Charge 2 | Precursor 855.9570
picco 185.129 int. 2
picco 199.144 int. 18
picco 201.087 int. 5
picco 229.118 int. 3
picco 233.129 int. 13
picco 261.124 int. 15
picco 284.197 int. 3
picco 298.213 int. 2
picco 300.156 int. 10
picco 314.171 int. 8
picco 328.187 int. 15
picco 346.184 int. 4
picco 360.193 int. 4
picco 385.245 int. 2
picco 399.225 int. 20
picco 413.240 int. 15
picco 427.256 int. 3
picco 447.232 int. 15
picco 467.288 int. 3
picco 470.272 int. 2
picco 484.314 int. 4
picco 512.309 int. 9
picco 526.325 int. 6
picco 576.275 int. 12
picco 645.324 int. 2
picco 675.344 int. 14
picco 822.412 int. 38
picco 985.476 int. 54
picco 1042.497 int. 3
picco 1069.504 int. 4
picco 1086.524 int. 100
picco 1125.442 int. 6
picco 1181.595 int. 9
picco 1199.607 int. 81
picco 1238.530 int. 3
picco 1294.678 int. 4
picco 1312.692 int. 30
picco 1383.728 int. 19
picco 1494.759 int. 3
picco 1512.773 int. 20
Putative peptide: VVEALLTYFVETGNR - 99%
Bonds covered: 11 of 14
Protein match: Clathrin heavy chain (CHC1, P22137)
Species: Saccharomyces cerevisiae
Observed mass: 1709.899 Da
Order not shown by the fragments: G13-R15
Ions assigned: {"y3 +GNR": 346.184, "y4 +T": 447.232, "y5 +E": 576.275, "y6 +V": 675.344, "y7 +F": 822.412, "y8 +Y": 985.476, "y9 +T": 1086.524, "y10 +L": 1199.607, "y11 +L": 1312.692, "y12 +A": 1383.728, "y13 +E": 1512.773, "b2 +VV": 199.144, "b3 +E": 328.187, "b4 +A": 399.225, "b5 +L": 512.309, "y9-17": 1069.504, "y10-18": 1181.595, "y11-18": 1294.678, "y13-18": 1494.759, "a5": 484.314, "int(AL)": 185.129, "int(EA)": 201.087, "int(VE)": 229.118, "int(ALL)": 298.213, "int(VEA)": 300.156, "int(EAL)": 314.171, "int(VEAL)": 413.240, "int(EALL)": 427.256}

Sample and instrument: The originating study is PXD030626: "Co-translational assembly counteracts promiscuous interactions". The sample analysed here came from Saccharomyces cerevisiae. Sample details: material: affinity pull-down eluate. Cleaved with trypsin. Tandem mass spectra were obtained on Orbitrap Fusion Lumos. Fragment peaks have been charge-reduced to 1+ wherever their charge could be determined.